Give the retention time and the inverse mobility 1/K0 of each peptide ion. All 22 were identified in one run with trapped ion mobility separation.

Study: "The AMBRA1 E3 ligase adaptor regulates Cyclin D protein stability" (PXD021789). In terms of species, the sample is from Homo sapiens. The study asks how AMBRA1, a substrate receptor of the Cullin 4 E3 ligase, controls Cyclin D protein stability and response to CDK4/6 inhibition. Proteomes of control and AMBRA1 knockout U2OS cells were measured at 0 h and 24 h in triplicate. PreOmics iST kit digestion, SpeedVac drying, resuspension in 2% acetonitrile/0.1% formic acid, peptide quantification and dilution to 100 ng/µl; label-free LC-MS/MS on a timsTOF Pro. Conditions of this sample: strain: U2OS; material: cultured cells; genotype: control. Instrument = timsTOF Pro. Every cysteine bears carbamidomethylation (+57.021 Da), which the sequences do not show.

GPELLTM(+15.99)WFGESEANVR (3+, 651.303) RT 31.6 min; 1/K0 = 0.909
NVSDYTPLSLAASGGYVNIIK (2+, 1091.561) RT 30.8 min; 1/K0 = 1.259
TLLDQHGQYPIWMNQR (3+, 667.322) RT 22.3 min; 1/K0 = 0.865
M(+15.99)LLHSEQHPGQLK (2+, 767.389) RT 7.1 min; 1/K0 = 1.053
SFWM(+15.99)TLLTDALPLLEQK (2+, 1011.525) RT 44.8 min; 1/K0 = 1.197
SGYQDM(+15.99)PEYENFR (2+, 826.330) RT 14.3 min; 1/K0 = 1.040
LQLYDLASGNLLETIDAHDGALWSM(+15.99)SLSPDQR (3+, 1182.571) RT 37.0 min; 1/K0 = 1.139
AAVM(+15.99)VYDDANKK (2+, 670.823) RT 6.1 min; 1/K0 = 0.983
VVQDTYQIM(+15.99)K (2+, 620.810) RT 9.9 min; 1/K0 = 0.928
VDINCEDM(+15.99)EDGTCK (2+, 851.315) RT 7.8 min; 1/K0 = 1.048
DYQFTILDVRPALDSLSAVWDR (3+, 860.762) RT 39.0 min; 1/K0 = 0.984
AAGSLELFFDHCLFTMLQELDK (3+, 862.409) RT 44.2 min; 1/K0 = 0.974
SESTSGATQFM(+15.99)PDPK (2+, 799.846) RT 9.9 min; 1/K0 = 1.017
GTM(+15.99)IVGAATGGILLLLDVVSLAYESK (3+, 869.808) RT 47.1 min; 1/K0 = 1.141
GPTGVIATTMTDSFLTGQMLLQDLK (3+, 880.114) RT 42.5 min; 1/K0 = 1.111
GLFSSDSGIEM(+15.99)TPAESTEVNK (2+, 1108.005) RT 19.1 min; 1/K0 = 1.223
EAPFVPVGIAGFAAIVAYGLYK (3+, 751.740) RT 45.9 min; 1/K0 = 1.046
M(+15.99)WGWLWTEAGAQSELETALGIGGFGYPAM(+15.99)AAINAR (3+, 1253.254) RT 42.1 min; 1/K0 = 1.205
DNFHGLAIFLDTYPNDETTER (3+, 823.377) RT 29.4 min; 1/K0 = 0.981
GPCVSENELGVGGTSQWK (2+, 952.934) RT 18.3 min; 1/K0 = 1.128
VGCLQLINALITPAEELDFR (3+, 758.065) RT 39.0 min; 1/K0 = 0.918
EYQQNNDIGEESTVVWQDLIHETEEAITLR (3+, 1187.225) RT 41.3 min; 1/K0 = 1.170